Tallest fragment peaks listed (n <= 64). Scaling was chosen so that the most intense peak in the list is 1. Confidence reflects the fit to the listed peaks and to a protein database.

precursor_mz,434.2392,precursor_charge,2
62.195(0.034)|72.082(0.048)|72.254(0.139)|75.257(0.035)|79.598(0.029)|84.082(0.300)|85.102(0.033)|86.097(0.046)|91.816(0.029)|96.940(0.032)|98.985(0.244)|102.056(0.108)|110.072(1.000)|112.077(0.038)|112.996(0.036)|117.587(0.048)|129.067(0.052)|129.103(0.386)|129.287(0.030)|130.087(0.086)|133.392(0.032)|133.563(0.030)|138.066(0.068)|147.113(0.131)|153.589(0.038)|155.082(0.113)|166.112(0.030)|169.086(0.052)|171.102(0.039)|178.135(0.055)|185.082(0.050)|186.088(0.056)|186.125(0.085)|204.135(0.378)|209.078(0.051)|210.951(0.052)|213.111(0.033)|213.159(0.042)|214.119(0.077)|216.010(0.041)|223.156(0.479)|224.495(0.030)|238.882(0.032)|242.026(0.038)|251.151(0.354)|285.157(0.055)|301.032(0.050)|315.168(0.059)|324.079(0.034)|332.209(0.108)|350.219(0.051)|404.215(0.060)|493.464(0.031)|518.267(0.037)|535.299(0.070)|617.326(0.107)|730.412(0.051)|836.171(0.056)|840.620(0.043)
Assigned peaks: {"147.113": "y1 +K", "204.135": "y2 +G", "404.215": "y4 +AE", "617.326": "y6 +VN", "730.412": "y7 +L", "251.151": "b2 +HL", "350.219": "b3 +V", "535.299": "b5 +NA", "129.103": "y1-H2O", "130.087": "y1-NH3", "186.125": "y2-H2O", "315.168": "y3-H2O", "332.209": "b3-H2O", "223.156": "a2", "186.088": "int(NA)", "213.159": "int(LV)", "214.119": "int(VN)", "285.157": "int(VNA)", "72.082": "immonium V", "84.082": "immonium K-NH3", "86.097": "immonium L/I", "102.056": "immonium E", "110.072": "immonium H"}
Top hit: HLVNAEGK [99%]
Modifications: none
Monoisotopic mass: 866.4610 Da
Error: +3.3 ppm
From protein: Large ribosomal subunit protein uL13 (rplM, A0A0K2GC42)
Position in protein: 16-23
Protein's organism: Nitrospira moscoviensis
Peptide ends: one end was not made by the enzyme

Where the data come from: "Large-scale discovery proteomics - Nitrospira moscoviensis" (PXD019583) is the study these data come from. Origin (species): Nitrospira moscoviensis. Conditions of this sample: strain: M-1; genome: NZ_CP011801.1; material: cells; medium: NOB mineral salts medium with nitrite; setting: membrane bioreactor, steady state; extract: membrane protein fraction (DDM solubilised). The protease used was trypsin. Measured on Q Exactive.